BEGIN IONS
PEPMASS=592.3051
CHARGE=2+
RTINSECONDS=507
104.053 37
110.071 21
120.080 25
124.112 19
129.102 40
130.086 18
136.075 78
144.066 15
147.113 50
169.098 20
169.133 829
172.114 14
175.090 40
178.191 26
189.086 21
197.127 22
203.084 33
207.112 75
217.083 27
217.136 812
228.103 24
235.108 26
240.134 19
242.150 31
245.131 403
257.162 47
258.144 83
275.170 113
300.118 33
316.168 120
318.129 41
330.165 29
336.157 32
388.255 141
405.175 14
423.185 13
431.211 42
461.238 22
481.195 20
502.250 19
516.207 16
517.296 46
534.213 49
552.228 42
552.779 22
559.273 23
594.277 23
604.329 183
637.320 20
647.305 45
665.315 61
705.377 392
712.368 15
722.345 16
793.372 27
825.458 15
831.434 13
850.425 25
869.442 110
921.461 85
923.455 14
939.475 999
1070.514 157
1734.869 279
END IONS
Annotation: y1 (147.113); y2 (275.170); y3 (388.255); y4 (517.296); y5 (604.329); y6 (705.377); y8 (939.475); y9 (1070.514); b2 (245.131); b3 (316.168); y1-H2O (129.102); y1-NH3 (130.086); y2-H2O (257.162); y2-NH3 (258.144); y7-H2O (850.425); y8-H2O (921.461); y8-H2O^2 (461.238); a2 (217.136); int(MA-CO) (175.090); int(TS) (189.086); int(MA) (203.084); int(AY-CO) (207.112); int(SE) (217.083); int(AY) (235.108); int(LQ) (242.150); int(TSE-H2O) (300.118); int(TSE) (318.129); int(SEL) (330.165); int(AYT) (336.157); int(AYTS) (423.185); int(TSEL) (431.211); int(YTSE) (481.195); immonium M (104.053); immonium Y (136.075)
Rank 1: LMAYTSELQK (secure, 99%)
Chemical formula: C52H86N12O17S | Monoisotopic mass: 1182.5955 Da | Mass error: +0.2 ppm | Share of listed intensity explained: 70% | Backbone bonds with an ion: 9 of 9 | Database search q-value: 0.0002 | Precursor neutral mass: 1182.596 Da | Stretches of unproven order: none

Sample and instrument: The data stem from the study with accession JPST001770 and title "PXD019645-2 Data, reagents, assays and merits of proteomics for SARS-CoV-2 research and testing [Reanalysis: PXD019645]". Proteins were cut into peptides with trypsin. Instrument used: Orbitrap Fusion Lumos.